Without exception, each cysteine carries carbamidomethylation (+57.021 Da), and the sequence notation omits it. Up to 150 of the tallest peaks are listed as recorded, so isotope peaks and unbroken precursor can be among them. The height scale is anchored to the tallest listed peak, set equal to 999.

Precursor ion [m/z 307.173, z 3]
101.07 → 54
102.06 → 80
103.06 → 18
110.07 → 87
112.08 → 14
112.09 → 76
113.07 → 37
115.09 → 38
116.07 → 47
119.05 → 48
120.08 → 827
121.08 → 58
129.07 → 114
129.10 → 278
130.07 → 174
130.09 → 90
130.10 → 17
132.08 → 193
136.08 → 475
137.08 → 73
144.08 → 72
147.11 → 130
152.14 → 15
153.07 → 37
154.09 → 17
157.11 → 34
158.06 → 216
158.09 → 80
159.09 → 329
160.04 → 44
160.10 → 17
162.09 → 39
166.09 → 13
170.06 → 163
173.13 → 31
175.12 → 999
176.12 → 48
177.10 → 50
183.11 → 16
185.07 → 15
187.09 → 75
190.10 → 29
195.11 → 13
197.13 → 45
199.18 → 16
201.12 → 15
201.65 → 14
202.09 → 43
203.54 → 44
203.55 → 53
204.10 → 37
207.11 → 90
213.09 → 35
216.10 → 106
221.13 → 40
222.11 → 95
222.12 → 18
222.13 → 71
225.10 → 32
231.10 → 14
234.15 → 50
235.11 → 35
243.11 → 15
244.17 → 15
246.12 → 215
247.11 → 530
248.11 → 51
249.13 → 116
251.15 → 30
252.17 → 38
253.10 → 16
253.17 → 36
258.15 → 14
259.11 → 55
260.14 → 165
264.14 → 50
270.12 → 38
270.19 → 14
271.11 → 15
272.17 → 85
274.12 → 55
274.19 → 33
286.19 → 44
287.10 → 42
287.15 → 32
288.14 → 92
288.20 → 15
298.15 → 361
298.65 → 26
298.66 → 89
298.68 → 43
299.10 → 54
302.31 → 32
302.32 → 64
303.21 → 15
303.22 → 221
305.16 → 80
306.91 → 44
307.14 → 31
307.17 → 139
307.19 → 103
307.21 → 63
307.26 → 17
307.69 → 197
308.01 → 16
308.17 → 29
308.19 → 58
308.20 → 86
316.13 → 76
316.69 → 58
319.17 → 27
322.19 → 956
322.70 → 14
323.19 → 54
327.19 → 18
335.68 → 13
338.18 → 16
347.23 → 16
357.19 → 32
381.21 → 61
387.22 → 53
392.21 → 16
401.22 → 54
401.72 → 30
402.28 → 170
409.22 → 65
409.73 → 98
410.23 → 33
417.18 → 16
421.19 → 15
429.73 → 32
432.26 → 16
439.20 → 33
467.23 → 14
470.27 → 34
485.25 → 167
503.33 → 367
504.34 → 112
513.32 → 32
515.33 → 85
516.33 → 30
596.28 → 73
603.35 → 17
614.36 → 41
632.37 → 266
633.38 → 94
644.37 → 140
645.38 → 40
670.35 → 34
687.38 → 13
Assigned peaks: 175.12 -> y1; 303.22 -> y2; 402.28 -> y3; 201.65 -> y3^2; 503.33 -> y4; 252.17 -> y4^2; 632.37 -> y5; 316.69 -> y5^2; 409.73 -> y6^2; 288.14 -> b2; 417.18 -> b3; 157.11 -> y1-18; 158.09 -> y1-17; 286.19 -> y2-17; 614.36 -> y5-18; 401.22 -> y6-17^2; 270.12 -> b2-18; 260.14 -> a2; 102.06 -> Imm-E; 112.09 -> Imm-R-17; 159.09 -> Imm-W; 160.10 -> Imm-W+i; 176.12 -> y1+i; 401.72 -> y6-17^2+i; 410.23 -> y6^2+i; 504.34 -> y4+i; 633.38 -> y5+i
Peptide: TWETVKR
Match confidence: 0.99
Monoisotopic mass: 918.4923 Da
Intensity explained: 27%
Bonds covered: 6 of 6
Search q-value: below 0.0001
Protein match: Nudix hydrolase 5 (NUDT5, A0AAA9TPZ1)
Position in protein: 44-50
Protein's organism: Bos taurus
Order taken from the database: none

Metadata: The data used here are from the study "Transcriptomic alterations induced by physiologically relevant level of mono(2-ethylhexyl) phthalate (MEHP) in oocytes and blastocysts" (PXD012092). The origin of the sample is Bos taurus. The study tests whether a physiologically relevant residual level of MEHP (20 nM) during in vitro maturation of bovine oocytes alters the oocytes and the blastocysts derived from them. The oocytes were matured with or without MEHP for 22 h, and a feasibility proteomic comparison was made on pools of 200 mature oocytes per group (control and MEHP). Sample details: material: in vitro matured oocytes (pool of 200). The protein sample was treated with trypsin for digestion. Acquired on Q Exactive.